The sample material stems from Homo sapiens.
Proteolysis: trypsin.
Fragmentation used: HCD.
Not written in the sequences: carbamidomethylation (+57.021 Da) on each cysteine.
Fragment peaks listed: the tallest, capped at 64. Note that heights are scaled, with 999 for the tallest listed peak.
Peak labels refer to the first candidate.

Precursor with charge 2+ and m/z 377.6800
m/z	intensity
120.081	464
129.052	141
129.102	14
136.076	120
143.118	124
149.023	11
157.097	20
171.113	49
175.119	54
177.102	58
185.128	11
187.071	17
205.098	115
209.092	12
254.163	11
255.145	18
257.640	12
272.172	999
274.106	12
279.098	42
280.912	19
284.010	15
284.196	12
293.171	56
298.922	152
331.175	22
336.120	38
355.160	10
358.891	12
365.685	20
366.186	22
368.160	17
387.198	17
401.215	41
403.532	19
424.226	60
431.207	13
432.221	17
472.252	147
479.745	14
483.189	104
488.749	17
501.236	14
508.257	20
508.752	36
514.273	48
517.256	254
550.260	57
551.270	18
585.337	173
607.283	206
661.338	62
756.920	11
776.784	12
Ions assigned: [(175.119, "y1"), (272.172, "y2"), (387.198, "y3"), (550.260, "y4"), (607.283, "y5"), (205.098, "b2"), (368.160, "b3"), (483.189, "b4"), (254.163, "y2-H2O"), (255.145, "y2-NH3"), (177.102, "a2"), (279.098, "internal-YD"), (336.120, "internal-GYD"), (120.081, "imm(F)"), (136.076, "imm(Y)")]
Assignment: FGYDPR, almost certain, 98%
Theoretical neutral mass: 753.3446 Da
Protein: General transcription factor 3C polypeptide 5 (GTF3C5, Q9Y5Q8)
Protein's organism: Homo sapiens